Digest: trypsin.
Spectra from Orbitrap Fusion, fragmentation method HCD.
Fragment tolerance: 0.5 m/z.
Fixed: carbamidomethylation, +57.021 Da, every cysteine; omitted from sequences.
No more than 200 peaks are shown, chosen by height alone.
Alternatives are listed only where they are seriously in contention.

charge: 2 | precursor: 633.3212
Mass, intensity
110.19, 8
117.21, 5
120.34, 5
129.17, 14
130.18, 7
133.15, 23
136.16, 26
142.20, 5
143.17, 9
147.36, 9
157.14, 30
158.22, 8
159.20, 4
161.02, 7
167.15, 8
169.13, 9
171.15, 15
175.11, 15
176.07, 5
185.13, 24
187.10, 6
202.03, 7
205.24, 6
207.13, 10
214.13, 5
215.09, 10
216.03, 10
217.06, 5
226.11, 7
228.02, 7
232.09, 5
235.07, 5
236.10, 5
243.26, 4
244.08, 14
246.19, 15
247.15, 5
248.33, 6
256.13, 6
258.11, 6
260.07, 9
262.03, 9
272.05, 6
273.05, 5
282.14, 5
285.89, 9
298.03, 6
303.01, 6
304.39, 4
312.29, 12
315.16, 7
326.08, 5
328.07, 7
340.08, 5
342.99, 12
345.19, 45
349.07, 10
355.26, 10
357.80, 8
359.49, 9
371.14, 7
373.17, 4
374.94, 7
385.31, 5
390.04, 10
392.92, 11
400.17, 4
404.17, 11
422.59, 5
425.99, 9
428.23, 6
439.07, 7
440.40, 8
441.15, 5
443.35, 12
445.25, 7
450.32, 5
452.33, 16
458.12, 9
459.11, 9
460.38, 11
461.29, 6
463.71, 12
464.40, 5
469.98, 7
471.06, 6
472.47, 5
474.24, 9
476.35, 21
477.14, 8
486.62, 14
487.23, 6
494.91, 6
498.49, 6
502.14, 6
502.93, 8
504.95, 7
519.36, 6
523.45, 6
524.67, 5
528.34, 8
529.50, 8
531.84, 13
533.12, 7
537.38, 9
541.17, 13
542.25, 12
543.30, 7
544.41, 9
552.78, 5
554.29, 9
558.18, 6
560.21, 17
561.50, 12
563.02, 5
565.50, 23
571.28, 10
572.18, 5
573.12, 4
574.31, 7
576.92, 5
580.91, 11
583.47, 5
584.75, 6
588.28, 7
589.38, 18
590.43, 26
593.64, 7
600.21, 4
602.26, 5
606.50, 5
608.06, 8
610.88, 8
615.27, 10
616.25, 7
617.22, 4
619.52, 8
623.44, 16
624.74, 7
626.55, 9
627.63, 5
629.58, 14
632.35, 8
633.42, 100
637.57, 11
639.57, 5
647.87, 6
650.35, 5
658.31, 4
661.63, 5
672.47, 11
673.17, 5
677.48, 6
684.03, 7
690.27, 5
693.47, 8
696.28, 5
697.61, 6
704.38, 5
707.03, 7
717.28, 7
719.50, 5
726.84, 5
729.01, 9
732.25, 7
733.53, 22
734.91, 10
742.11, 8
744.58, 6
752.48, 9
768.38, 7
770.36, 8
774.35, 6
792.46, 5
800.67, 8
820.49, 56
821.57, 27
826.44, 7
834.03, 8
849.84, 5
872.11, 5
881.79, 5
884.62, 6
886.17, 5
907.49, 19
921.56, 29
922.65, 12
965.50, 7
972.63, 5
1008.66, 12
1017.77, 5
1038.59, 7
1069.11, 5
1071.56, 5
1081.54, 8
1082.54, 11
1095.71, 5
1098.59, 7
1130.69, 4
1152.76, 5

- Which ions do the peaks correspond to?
  y1 +R = 175.11 | y4 +MGL = 476.35 | y5 +L = 589.38 | y7 +GS = 733.53 | y8 +S = 820.49 | y9 +T = 921.56 | y10 +C = 1081.54 | b2 +IA = 185.13 | b6 = 590.43 | y6-H2O = 658.31 | b2-H2O = 167.15 | b4-H2O = 428.23 | a2 = 157.14 | b3 or y3 = 345.19 | y8 13C = 821.57 | y9 13C = 922.65

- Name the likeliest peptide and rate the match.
  1) IACTSGSLMGLR, 0.99

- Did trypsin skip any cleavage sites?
  No.